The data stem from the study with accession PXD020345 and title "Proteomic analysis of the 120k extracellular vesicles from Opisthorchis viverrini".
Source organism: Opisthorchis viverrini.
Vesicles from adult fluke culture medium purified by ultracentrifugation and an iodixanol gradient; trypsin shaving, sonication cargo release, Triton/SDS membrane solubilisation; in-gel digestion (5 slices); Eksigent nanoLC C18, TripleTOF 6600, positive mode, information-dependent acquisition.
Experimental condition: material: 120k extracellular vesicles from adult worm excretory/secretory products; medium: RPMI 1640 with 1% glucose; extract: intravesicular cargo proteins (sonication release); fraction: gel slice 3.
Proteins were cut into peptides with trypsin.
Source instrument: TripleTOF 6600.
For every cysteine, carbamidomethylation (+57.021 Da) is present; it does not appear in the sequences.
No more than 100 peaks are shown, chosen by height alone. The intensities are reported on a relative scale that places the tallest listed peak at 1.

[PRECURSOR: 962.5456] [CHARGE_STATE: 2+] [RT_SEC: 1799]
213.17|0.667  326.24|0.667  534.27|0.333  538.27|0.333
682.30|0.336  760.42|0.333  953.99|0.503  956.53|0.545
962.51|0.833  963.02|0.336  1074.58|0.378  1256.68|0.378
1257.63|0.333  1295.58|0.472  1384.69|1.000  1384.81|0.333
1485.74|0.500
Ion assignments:
- 1384.69: y14
- 326.24: b3
- 956.53: y10
- 1485.74: y15
- 760.42: y8
Assignment: IVLITQGQDPVLLGESGGK (prob. 90%)
Mods: none; Monoisotopic mass: 1923.0677 Da; Precursor mass error: +4.7 ppm; Explained intensity: 37%; Backbone bonds with an ion: 5 of 18; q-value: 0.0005